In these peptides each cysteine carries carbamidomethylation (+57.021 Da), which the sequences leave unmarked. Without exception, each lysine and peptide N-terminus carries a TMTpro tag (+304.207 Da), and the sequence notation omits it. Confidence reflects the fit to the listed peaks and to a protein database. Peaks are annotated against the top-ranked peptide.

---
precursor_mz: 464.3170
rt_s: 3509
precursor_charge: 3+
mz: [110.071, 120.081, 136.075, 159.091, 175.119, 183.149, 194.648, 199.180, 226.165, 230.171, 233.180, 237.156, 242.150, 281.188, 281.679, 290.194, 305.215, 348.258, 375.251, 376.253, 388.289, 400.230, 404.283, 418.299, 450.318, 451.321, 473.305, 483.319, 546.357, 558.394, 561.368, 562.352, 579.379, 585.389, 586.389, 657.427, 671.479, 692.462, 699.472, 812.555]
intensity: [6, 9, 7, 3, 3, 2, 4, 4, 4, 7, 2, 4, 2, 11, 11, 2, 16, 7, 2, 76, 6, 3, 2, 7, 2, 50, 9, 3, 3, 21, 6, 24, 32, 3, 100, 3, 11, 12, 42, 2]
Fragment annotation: 226.165 [y(1)++], 242.150 [int(LQ)], 281.679 [y(2)-NH3++], 290.194 [y(2)++], 305.215 [tag ion], 348.258 [a(1)], 376.253 [b(1)], 451.321 [y(1)], 473.305 [b(2)], 558.394 [a(3)], 561.368 [y(2)-H2O], 562.352 [y(2)-NH3], 579.379 [y(2)], 586.389 [b(3)], 671.479 [a(4)], 692.462 [y(3)], 699.472 [b(4)], 812.555 [b(5)]
First choice: APLLLQK (prob. 90%)
Explained intensity: 82%
Bonds covered: 6 of 6
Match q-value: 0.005
Protein match: Fanconi anemia core complex-associated protein 24 (FAAP24, Q9BTP7)
Protein's organism: Homo sapiens
Precursor neutral mass: 1389.929 Da
Order taken from the database: none

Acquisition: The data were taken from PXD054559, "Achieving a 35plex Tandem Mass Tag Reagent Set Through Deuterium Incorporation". The sample was taken from Homo sapiens. Recorded for this sample: material: cells. enzyme=trypsin. Fragmentation by HCD.